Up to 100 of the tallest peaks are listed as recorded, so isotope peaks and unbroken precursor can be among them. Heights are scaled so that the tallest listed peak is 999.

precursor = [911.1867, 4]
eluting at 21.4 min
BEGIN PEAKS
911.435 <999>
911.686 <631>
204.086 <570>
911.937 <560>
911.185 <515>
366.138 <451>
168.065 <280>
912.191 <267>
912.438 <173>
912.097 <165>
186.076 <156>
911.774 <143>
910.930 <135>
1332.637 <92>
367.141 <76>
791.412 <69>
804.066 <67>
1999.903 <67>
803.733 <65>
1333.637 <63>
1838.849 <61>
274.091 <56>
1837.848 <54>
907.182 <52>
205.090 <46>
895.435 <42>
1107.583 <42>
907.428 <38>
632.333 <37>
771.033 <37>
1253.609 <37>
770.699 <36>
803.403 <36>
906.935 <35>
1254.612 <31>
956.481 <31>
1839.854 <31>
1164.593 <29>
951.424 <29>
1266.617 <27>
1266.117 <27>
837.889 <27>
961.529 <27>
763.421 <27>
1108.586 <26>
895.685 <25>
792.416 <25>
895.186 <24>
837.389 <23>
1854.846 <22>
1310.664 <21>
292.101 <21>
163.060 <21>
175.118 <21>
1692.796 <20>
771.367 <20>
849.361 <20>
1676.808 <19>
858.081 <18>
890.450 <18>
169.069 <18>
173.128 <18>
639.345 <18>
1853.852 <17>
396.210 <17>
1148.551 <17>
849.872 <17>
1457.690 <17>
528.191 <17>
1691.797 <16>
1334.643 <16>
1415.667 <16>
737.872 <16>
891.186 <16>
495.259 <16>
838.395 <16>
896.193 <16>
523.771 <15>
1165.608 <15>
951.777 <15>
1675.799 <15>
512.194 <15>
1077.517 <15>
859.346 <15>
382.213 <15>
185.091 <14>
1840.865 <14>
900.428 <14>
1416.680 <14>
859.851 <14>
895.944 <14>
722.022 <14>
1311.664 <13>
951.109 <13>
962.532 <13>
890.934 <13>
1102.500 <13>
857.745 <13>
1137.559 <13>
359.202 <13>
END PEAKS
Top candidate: TTRPTPHPTGAQTQTTFTTHM(ox)PSASTEQPTATSR (fairly high)
Mods: oxidation on M21; Chemical formula: C151H241N47O56S; Mass error: +0.0 ppm; Explained intensity: 48%; Backbone bonds with an ion: 10 of 33; Observed mass: 3640.718 Da; Cleavage: one end was not made by the enzyme
Assignments:
mz,ion
911.435,prec++++ 13C
911.686,prec++++ 13C2
911.937,prec++++ 13C3
911.185,prec++++
1332.637,y(13)
791.412,b(7)
1333.637,y(13) 13C
907.182,prec-NH3++++ 13C
895.435,prec-CH4SO++++ 13C
907.428,prec-NH3++++ 13C2
632.333,y(6)
771.033,b(21)+++ 13C
770.699,b(21)+++
906.935,prec-NH3++++
763.421,a(7)
895.685,prec-CH4SO++++ 13C2
792.416,b(7) 13C
895.186,prec-CH4SO++++
175.118,y(1)
771.367,b(21)+++ 13C2
396.210,b(7)++
1148.551,y(11)
1334.643,y(13) 13C2
1415.667,y(14)-CH4SO
737.872,b(14)++
495.259,b(9)++
523.771,b(10)++
1077.517,y(10)
185.091,b(2)-H2O
1416.680,y(14)-CH4SO 13C
895.944,prec-CH4SO++++ 13C3
951.109,y(27)+++
359.202,b(3)

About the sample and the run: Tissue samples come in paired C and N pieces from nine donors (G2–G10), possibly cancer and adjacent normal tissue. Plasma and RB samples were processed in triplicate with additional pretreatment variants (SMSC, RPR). Digestion was done with trypsin. Acquired with HCD fragmentation.